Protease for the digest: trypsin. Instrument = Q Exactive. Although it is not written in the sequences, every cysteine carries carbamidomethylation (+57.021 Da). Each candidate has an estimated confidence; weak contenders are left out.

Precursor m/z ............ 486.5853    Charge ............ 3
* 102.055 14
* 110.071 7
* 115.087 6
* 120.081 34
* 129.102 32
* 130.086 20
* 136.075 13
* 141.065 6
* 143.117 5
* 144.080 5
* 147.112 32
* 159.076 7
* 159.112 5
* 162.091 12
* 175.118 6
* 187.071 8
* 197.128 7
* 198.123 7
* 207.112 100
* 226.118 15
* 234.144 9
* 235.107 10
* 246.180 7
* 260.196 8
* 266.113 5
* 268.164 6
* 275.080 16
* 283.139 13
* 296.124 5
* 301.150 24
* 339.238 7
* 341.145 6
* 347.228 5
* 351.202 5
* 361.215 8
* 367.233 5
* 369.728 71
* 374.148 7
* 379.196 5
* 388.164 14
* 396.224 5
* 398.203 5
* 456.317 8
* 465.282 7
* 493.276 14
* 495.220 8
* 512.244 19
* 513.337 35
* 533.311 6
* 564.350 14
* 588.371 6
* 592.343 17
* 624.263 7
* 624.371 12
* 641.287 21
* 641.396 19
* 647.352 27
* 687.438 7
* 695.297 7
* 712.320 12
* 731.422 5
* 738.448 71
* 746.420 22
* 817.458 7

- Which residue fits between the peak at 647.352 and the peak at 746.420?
  The step is 99.068; valine (V) has residue mass 99.068 and matches it.

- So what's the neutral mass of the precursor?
  1456.734 Da [(m/z − 1.00728) × 3].

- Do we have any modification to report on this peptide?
  No modifications to list.

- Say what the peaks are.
  129.102 -> y1-H2O+, 147.112 -> y1+, 647.352 -> y5+, 301.150 -> b3+, 746.420 -> y6+, 641.287 -> b6+, 130.086 -> y1-NH3+, 512.244 -> b5+, 102.055 -> imm. E, 388.164 -> int NCL, 283.139 -> b3-H2O+, 712.320 -> b7+, 260.196 -> y2+, 495.220 -> b5-NH3+, 374.148 -> int VNC, 624.263 -> b6-NH3+, 695.297 -> b7-NH3+, 817.458 -> y7+, 533.311 -> y4+, 341.145 -> int PNE, 398.203 -> b4+

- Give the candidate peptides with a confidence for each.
  KGDPNEAVNCLLK
Confidence in the match: 0.99
Other candidates: none

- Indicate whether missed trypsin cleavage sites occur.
  1 in total, after K1.

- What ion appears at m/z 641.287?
  The peak at m/z 641.287 belongs to b6+, i.e. the first 6 residues (KGDPNE), charge 1+.